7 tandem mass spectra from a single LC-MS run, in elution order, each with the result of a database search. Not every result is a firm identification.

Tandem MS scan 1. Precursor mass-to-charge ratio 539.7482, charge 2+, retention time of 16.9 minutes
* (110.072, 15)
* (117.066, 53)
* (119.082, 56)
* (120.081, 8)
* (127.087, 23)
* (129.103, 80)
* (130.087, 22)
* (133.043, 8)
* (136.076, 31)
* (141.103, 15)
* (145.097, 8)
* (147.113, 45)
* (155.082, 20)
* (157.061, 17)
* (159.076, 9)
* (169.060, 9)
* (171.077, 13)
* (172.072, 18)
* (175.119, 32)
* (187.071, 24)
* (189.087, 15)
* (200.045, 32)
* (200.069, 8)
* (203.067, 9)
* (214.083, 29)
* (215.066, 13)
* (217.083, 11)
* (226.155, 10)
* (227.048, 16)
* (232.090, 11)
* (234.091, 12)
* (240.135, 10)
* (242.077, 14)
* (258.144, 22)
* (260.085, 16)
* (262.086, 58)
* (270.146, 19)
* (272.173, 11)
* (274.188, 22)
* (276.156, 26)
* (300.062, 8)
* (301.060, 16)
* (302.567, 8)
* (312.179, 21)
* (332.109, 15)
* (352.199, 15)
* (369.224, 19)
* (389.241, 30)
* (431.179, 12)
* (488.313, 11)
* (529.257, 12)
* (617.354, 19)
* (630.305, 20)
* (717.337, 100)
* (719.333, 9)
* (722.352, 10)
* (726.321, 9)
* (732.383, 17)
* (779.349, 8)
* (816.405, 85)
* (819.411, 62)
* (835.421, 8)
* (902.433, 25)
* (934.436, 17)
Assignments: 175.119 (y1 +R); 272.173 (y2 +P); 369.224 (y3 +P); 529.257 (y4 +C[Carbamidomethyl]); 630.305 (y5 +T); 717.337 (y6 +S); 816.405 (y7 +V); 262.086 (b2 +TC[Carbamidomethyl]); 352.199 (y3-17); 234.091 (a2); 133.043 (immonium C(cam))
Top hit: TC[Carbamidomethyl]VSTC[Carbamidomethyl]PPR picked at isotope +1
ID confidence: 0.99
Elemental formula: C42H72N14O15S2

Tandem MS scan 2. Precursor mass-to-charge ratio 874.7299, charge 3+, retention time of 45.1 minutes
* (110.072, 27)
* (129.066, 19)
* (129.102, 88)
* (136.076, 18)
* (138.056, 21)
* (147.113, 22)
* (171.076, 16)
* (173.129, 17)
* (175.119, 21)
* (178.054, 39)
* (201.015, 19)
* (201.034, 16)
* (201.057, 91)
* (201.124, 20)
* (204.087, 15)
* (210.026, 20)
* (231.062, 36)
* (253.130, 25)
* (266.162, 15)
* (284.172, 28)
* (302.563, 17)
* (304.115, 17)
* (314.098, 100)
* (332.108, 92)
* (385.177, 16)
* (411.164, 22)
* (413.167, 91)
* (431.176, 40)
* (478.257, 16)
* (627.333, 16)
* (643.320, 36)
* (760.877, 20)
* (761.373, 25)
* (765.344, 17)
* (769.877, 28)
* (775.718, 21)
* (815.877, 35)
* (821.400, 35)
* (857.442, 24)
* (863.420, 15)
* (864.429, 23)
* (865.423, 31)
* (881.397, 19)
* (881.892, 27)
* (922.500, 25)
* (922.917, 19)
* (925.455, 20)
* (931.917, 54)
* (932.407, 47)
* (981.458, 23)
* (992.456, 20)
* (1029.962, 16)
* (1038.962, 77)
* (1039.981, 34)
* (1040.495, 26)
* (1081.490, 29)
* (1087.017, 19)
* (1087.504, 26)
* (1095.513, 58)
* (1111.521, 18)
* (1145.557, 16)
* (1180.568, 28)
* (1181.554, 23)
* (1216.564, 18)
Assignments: 147.113 (y1 +K); 284.172 (y2 +H); 478.257 (y4 +GH); 863.420 (y7 +QEQ); 992.456 (y8 +E); 1216.564 (y10 +SH); 765.344 (y13^2 +GQQ); 815.877 (y14^2 +T); 881.397 (y15^2 +M); 931.917 (y16^2 +T); 981.458 (y17^2 +V); 1038.962 (y18^2 +D); 1095.513 (y19^2 +I); 231.062 (b2 +DD); 332.108 (b3 +T); 431.176 (b4 +V); 129.102 (y1-18); 266.162 (y2-18); 1111.521 (y9-18); 922.917 (y16-18^2); 1029.962 (y18-18^2); 314.098 (b3-18); 413.167 (b4-18); 304.115 (a3); 173.129 (int(TV-28)); 201.124 (int(TV)); 110.072 (immonium H); 864.429 (y7 M+1); 881.892 (y15^2 M+1)
Top hit: DDTVIDVTMTGQQSHEQEQGHHK picked at isotope +2
ID confidence: 0.99
Elemental formula: C106H166N34O42S

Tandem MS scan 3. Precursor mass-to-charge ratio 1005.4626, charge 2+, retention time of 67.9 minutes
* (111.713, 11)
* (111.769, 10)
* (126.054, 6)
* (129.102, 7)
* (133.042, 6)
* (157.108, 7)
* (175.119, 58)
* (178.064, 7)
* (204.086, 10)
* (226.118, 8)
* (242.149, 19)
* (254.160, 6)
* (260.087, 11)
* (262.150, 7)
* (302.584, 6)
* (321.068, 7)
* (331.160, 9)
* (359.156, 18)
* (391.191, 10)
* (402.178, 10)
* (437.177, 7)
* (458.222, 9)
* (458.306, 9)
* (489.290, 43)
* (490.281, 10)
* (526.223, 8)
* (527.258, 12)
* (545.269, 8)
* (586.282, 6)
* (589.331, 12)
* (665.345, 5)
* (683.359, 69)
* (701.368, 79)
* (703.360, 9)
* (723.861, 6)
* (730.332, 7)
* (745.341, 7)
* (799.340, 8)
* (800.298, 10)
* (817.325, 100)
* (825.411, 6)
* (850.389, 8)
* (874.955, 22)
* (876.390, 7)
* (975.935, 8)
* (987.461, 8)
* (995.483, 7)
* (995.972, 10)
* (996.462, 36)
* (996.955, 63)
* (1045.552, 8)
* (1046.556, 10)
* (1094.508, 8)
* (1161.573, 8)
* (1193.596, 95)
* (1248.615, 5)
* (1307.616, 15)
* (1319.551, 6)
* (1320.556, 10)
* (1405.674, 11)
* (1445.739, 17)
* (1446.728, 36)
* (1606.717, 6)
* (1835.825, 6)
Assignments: 175.119 (y1 +R); 391.191 (y3 +SE); 589.331 (y5 +VV); 1045.552 (y11); 1445.739 (y15); 242.149 (b2 +LQ); 402.178 (b3 +C[Carbamidomethyl]); 1319.551 (b13); 157.108 (y1-18); 133.042 (immonium C(cam)); 1046.556 (y11 M+1); 1320.556 (b13 M+1)
Top hit: LQC[Carbamidomethyl]C[Carbamidomethyl]PTSDGSAAAVVVSER picked at isotope +3
ID confidence: 0.55
Could also be: RPSSNC[Carbamidomethyl]DPYSVC[Carbamidomethyl]EALVR, probability 0.15

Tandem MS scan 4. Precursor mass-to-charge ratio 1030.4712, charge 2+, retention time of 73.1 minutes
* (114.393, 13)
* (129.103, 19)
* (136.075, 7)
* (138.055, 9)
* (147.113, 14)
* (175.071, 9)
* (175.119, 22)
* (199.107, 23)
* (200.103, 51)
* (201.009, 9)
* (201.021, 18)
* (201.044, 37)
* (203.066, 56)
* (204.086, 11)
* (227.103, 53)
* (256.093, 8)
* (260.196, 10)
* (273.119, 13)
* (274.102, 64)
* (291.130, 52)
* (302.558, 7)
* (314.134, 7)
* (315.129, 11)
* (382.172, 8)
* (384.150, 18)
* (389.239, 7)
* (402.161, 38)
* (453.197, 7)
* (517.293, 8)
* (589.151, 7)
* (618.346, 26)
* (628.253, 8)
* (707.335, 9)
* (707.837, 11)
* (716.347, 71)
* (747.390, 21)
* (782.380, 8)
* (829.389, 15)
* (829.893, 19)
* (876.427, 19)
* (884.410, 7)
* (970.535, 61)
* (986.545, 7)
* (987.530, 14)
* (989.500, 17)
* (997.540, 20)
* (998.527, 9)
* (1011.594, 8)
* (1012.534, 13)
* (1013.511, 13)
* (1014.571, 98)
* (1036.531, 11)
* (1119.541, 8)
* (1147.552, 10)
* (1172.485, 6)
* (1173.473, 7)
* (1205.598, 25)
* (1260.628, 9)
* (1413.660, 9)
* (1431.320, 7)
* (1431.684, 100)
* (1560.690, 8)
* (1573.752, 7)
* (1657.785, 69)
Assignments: 147.113 (y1 +K); 260.196 (y2 +L); 389.239 (y3 +E); 517.293 (y4 +Q); 618.346 (y5 +T); 747.390 (y6 +E); 876.427 (y7 +E); 989.500 (y8 +L); 1205.598 (y10 +SE); 1431.684 (y12 +PE); 716.347 (y12^2); 1657.785 (y14 +PE); 829.389 (y14^2); 203.066 (b2 +SD); 274.102 (b3 +A); 402.161 (b4 +Q); 628.253 (b6 +PE); 129.103 (y1-18); 1413.660 (y12-18); 707.335 (y12-18^2); 707.837 (y12-17^2); 884.410 (y15-18^2); 256.093 (b3-18); 384.150 (b4-18); 175.071 (a2); 199.107 (int(PE-28)); 200.103 (int(AQ)); 227.103 (int(PE)); 314.134 (int(PES)); 315.129 (int(DAQ)); 453.197 (int(PEPE)); 829.893 (y14^2 M+1)
Top hit: SDAQPEPESELEETQELK picked at isotope +1
ID confidence: 0.99
Elemental formula: C85H135N21O38

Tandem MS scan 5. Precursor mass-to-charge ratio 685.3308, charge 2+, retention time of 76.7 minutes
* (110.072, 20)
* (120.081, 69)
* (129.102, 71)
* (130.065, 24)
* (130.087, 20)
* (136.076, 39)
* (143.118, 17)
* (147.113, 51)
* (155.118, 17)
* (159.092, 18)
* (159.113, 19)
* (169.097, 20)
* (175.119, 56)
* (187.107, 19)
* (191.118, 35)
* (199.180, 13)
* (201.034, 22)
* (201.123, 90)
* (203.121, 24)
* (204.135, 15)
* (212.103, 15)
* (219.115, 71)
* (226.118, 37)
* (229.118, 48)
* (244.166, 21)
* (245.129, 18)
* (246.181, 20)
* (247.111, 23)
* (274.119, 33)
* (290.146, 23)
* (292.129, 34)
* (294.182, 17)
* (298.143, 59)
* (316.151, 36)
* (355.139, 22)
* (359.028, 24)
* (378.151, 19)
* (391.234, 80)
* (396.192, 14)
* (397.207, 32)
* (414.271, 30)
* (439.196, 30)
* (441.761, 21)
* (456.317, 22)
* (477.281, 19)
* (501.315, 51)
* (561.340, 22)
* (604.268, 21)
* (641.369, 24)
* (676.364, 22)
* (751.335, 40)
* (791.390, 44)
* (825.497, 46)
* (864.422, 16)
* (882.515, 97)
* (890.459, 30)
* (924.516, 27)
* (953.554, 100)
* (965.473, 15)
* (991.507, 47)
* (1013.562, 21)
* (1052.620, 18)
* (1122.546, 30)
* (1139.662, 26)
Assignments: 175.119 (y1 +R); 561.340 (y5); 676.364 (y6 +D); 791.390 (y7 +D); 890.459 (y8 +V); 991.507 (y9 +T); 1122.546 (y10 +M); 247.111 (b2 +M[Oxidation]V); 378.151 (b3 +M); 219.115 (a2)
Top hit: M[Oxidation]VMTVDDITATR picked at isotope +1
ID confidence: 0.98
Elemental formula: C55H97N15O21S2

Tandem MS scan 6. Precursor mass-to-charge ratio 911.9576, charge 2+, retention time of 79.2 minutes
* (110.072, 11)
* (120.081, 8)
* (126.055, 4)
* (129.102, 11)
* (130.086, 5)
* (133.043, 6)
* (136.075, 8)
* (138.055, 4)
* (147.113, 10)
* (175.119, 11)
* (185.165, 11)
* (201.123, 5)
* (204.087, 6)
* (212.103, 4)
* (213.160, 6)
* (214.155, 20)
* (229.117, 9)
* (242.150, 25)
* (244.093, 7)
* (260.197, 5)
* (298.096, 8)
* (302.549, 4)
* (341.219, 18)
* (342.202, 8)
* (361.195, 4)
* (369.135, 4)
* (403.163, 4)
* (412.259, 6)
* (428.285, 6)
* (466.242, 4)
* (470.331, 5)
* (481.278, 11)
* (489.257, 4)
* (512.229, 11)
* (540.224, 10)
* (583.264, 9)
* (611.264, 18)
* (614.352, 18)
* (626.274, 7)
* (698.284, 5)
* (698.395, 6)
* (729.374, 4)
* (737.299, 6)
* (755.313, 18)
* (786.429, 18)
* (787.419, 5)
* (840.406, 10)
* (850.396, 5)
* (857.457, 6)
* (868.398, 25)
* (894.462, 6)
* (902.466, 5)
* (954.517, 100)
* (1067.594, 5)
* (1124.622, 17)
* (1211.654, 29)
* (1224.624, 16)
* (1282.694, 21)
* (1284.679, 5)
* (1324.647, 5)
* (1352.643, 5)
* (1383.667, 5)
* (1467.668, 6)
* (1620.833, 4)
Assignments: 175.119 (y1 +R); 361.195 (y2 +W); 489.257 (y3 +Q); 786.429 (y6 +PSI); 857.457 (y7 +A); 954.517 (y8 +P); 1067.594 (y9 +I); 1124.622 (y10 +G); 1211.654 (y11 +S); 1282.694 (y12 +A); 403.163 (b3 +LEC[Carbamidomethyl]); 540.224 (b4 +H); 611.264 (b5 +A); 698.284 (b6 +S); 755.313 (b7 +G); 868.398 (b8 +I); 737.299 (b7-18); 850.396 (b8-18); 512.229 (a4); 583.264 (a5); 840.406 (a8); 902.466 (precursor-18^2); 201.123 (int(SI)); 214.155 (int(IQ-28)); 242.150 (int(IQ)); 298.096 (int(C[Carbamidomethyl]H)); 369.135 (int(C[Carbamidomethyl]HA)); 110.072 (immonium H); 133.043 (immonium C(cam))
Top hit: LEC[Carbamidomethyl]HASGIPAPSIQWR picked at isotope +1
ID confidence: 0.99
Elemental formula: C80H124N24O23S

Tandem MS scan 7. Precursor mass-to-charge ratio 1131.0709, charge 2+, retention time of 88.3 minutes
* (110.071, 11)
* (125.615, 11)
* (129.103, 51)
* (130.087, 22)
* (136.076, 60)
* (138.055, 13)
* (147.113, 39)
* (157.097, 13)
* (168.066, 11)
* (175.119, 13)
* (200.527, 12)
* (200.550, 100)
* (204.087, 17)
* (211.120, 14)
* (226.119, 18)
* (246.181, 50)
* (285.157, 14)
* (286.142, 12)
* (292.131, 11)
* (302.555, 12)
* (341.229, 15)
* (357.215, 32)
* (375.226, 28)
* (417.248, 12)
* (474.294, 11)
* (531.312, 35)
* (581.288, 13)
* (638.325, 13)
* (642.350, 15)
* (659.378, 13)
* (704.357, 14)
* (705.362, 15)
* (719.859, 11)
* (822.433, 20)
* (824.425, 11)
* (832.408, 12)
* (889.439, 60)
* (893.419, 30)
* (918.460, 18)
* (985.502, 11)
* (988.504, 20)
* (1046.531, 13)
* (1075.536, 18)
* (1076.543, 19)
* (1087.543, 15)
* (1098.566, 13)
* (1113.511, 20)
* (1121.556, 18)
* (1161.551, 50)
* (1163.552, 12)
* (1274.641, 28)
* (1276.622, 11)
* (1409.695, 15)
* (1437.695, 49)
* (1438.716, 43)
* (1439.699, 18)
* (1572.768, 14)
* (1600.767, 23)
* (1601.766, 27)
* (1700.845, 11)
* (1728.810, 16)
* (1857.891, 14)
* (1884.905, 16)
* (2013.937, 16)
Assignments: 147.113 (y1 +K); 246.181 (y2 +V); 375.226 (y3 +E); 474.294 (y4 +V); 531.312 (y5 +G); 659.378 (y6 +Q); 822.433 (y7 +Y); 985.502 (y8 +Y); 1098.566 (y9 +L); 341.229 (b3 +ARL); 918.460 (b8); 1046.531 (b9 +Q); 1161.551 (b10 +D); 581.288 (b10^2); 1274.641 (b11 +L); 1437.695 (b12 +Y); 1600.767 (b13 +Y); 1728.810 (b14 +Q); 893.419 (b15^2 +G); 1884.905 (b16 +V); 2013.937 (b17 +E); 129.103 (y1-18); 130.087 (y1-17); 357.215 (y3-18); 642.350 (y6-17); 211.120 (b2-17); 1409.695 (a12); 1572.768 (a13); 1121.556 (precursor-17^2); 157.097 (int(GV)); 285.157 (int(QGV)); 292.131 (int(YQ)); 136.076 (immonium Y); 1601.766 (b13 M+1)
Top hit: ARLPSYTEQDLYYQGVEVK picked at isotope +2
ID confidence: 0.99
Elemental formula: C102H155N25O33

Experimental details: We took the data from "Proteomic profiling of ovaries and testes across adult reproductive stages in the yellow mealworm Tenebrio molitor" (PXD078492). The sample under study is from Tenebrio molitor. Experimental condition: material: ovary; time: 1 days post-eclosion. Enzyme: trypsin. Peptides were fragmented with HCD and the spectra were recorded on Q Exactive HF.